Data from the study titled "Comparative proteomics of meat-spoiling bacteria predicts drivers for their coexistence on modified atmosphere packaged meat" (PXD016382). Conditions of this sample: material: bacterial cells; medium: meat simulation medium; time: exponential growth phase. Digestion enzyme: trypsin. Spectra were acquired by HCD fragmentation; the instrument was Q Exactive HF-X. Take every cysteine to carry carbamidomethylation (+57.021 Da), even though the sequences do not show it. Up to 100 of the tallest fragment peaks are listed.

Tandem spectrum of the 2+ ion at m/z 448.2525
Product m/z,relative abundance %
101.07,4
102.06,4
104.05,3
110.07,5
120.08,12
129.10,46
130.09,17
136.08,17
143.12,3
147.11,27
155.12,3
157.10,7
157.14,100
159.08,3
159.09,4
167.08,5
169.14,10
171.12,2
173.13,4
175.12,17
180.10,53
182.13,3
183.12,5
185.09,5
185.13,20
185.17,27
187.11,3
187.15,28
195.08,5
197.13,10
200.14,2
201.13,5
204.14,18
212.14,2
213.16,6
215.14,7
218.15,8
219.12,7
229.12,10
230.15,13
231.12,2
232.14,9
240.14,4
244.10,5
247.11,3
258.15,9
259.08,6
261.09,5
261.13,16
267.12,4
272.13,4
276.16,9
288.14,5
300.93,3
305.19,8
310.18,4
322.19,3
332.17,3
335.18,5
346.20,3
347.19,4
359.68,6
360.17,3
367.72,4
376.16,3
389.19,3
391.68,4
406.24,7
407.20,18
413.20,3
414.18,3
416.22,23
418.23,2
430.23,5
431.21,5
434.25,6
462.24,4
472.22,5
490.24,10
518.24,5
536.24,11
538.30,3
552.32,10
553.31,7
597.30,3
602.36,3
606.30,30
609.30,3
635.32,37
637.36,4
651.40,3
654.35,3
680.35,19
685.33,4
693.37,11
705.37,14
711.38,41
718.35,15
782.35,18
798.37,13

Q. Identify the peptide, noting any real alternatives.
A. AIGTFTTKG, 99%

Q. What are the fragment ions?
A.
120.08 → immonium F
157.14 → a2+
185.13 → b2+
187.11 → y2-NH3+
204.14 → y2+
305.19 → y3+
347.19 → y7-H2O++
406.24 → y4+
407.20 → internal GTFT
553.31 → y5+
654.35 → y6+
693.37 → y7-H2O+
711.38 → y7+

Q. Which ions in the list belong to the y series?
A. y2, y3, y4, y5, y6 and y7.

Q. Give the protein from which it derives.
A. PTS glucose transporter subunit IIA (RAK27_01580, A0AAW9JYC2, Carnobacterium maltaromaticum), residues 168 to 176.

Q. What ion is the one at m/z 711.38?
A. At m/z 711.38: y7+, corresponding to the last 7 residues (GTFTTKG), charge 1+.

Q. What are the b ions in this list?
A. b2.